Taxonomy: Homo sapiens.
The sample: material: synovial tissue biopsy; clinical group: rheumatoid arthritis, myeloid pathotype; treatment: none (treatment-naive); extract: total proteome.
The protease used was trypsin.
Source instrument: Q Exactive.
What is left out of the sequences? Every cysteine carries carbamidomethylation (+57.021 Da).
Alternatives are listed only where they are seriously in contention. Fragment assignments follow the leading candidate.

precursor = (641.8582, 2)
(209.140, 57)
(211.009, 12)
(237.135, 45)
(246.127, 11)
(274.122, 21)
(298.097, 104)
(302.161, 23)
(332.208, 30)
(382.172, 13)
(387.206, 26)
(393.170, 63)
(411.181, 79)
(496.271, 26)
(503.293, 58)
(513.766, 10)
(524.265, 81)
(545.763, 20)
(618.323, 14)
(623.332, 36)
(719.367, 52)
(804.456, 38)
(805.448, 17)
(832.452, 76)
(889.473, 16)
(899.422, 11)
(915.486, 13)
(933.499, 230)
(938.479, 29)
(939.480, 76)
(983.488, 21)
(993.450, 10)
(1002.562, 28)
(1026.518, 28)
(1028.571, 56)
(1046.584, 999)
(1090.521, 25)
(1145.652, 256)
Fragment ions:
503.29,y4
618.32,y5
719.37,y6
832.45,y7
933.50,y8
1046.58,y9
1145.65,y10
237.14,b2
915.49,y8-H2O
1028.57,y9-H2O
332.21,b3-H2O
209.14,a2
Top hit: HVLTLTDQVTR (confident, 99%)
Modified residues: none
Formula: C55H95N17O18
Theoretical neutral mass: 1281.7041 Da
Protein's organism: Homo sapiens
Measured neutral mass: 1281.702 Da
Order not fixed by the main ion series: Q8-R11